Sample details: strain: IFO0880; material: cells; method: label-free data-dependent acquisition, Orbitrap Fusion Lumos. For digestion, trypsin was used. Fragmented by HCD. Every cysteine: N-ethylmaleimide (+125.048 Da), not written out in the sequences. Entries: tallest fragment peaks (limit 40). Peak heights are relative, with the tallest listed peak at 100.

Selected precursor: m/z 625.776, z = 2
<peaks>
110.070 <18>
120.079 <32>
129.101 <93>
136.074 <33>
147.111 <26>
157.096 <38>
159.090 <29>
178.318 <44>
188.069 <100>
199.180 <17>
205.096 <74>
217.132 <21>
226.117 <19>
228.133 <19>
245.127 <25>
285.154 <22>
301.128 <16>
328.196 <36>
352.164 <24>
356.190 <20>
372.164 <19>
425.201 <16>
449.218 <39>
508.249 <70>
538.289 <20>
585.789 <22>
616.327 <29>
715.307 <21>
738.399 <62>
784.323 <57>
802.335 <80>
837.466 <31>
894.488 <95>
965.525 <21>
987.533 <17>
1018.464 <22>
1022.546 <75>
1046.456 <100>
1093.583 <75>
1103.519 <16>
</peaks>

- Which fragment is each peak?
  imm(H) = 110.070; imm(F) = 120.079; imm(Y) = 136.074; imm(W) = 159.090; y1 = 205.096; b2 = 301.128; y2 = 352.164; b3 = 372.164; y3 = 449.218; b6 = 715.307; b7-H2O = 784.323; b7 = 802.335; a9 = 1018.464; b9 = 1046.456

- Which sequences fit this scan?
  1. YHAVDESPFW (0.99)

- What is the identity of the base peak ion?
  m/z 1046.456, ion b9, the first 9 residues (YHAVDESPF), charge 1+.

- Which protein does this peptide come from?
  Sphingosine-1-phosphate phosphatase 1 (Rt10032_c04g1801, A0A511KED6, Rhodotorula toruloides), residues 497 to 506 (other genes whose proteins hold it: 2).

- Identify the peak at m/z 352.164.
  Assignment for m/z 352.164: y2, i.e. the last 2 residues (FW), charge 1+.